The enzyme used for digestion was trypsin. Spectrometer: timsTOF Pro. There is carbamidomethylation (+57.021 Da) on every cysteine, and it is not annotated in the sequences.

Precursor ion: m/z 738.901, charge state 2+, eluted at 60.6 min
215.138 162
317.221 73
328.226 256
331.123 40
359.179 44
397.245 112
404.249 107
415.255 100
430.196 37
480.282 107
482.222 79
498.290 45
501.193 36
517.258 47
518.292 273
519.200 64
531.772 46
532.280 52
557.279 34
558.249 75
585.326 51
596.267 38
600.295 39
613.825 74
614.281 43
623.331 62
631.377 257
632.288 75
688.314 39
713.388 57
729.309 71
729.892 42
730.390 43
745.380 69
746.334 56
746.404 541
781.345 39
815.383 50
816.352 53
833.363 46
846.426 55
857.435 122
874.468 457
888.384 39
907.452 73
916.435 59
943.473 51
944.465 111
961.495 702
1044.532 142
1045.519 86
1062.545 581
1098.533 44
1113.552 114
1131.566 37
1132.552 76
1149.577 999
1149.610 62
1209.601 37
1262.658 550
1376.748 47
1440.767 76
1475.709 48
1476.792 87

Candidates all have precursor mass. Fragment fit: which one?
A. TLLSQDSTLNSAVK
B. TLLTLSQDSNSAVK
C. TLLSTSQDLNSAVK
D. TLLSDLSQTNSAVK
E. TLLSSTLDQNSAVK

TLLSTSQDLNSAVK (C).

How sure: very high
Labelled peaks: 215.138 (b2), 317.221 (y3), 328.226 (b3), 331.123 (int(SQD)), 397.245 (b4-H2O), 404.249 (y4), 415.255 (b4), 430.196 (int(DLNS)), 498.290 (b5-H2O), 518.292 (y5), 531.772 (y10 2+), 585.326 (b6-H2O), 631.377 (y6), 713.388 (b7-H2O), 729.892 (prec-H2O 2+), 730.390 (prec-NH3 2+), 746.404 (y7), 846.426 (b8), 857.435 (y8-NH3), 874.468 (y8), 943.473 (y9-H2O), 944.465 (y9-NH3), 961.495 (y9), 1044.532 (y10-H2O), 1045.519 (y10-NH3), 1062.545 (y10), 1131.566 (y11-H2O), 1132.552 (y11-NH3), 1149.577 (y11), 1262.658 (y12), 1476.792 (prec)